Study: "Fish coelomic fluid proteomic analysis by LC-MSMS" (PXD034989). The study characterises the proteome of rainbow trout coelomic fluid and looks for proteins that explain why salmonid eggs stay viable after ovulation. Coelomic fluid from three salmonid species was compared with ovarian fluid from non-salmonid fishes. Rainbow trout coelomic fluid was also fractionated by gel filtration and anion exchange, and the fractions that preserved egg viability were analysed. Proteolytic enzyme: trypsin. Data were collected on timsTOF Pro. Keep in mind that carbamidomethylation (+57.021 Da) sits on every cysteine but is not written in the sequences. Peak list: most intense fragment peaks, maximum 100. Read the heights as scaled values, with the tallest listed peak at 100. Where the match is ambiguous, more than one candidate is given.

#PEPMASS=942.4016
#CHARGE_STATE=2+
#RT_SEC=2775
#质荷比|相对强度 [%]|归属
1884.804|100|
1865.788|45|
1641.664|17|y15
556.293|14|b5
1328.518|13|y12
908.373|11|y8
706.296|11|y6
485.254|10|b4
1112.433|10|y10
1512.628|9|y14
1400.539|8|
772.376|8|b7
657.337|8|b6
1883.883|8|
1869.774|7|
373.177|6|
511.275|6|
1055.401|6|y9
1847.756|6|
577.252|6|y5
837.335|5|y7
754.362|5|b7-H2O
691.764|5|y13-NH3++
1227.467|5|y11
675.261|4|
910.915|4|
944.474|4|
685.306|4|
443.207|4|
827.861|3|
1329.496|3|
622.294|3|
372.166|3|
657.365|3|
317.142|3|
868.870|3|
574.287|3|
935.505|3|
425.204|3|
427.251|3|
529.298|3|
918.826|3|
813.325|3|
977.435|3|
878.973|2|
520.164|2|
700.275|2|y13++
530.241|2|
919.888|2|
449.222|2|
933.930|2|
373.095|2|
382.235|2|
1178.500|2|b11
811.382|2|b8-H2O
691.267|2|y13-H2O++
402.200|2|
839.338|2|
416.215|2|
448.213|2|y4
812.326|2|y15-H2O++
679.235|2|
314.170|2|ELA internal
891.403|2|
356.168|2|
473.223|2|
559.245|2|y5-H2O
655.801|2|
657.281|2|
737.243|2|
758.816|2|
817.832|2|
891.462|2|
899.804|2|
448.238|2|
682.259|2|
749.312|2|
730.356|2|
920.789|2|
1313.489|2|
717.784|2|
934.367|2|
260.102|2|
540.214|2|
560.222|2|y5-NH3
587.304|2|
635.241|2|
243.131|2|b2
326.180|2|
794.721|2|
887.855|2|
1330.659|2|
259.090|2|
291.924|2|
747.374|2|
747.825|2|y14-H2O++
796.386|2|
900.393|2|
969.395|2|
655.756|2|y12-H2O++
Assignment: LEELATDGM[+15.9949]AMEEADSR
Assignment confidence: 99%
Modifications: oxidation on M9; Elemental formula: C74H122N20O33S2; Theoretical neutral mass: 1882.7925 Da; Explained intensity: 33%; Bond coverage: 12 of 16; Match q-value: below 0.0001; Source protein: ZP domain-containing protein (LOC116066630, A0A8C9YCV3); Order not shown by the fragments: L1-E2, A14-R17